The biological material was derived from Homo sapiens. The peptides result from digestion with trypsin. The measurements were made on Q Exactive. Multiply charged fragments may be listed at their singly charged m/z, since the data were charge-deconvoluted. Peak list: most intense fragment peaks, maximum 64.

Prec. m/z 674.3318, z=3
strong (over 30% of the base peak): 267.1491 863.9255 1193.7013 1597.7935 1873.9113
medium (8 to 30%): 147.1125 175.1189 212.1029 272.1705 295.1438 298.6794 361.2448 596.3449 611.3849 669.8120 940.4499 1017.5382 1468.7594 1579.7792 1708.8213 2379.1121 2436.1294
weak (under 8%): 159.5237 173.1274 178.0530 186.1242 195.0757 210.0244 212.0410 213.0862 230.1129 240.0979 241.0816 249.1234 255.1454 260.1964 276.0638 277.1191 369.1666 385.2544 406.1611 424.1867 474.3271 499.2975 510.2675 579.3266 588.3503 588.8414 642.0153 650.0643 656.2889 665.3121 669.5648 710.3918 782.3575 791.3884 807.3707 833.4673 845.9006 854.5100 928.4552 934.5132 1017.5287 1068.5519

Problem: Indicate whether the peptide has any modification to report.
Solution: Yes, the following: carbamidomethylation on C5.

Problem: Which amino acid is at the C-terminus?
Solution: The residue is lysine (K).

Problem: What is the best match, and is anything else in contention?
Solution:
1) FFEEC(cam)DPNKDKHITLK | very strong

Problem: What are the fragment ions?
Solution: 147.11 y1, 212.10 int(PN), 213.09 int(DP), 249.12 int(FE-CO), 260.20 y2, 267.15 a2, 276.06 int(C(cam)D), 277.12 int(FE), 295.14 b2, 361.24 y3, 406.16 int(FEE), 424.19 b3, 474.33 y4, 588.35 y10-H2O(2+), 588.84 y10-NH3(2+), 611.38 y5, 854.51 y7, 863.93 y14(2+), 928.46 y15-H2O(2+), 1193.70 y10, 1468.76 y12, 1579.78 y13-H2O, 1597.79 y13, 1708.82 y14-H2O, 1873.91 y15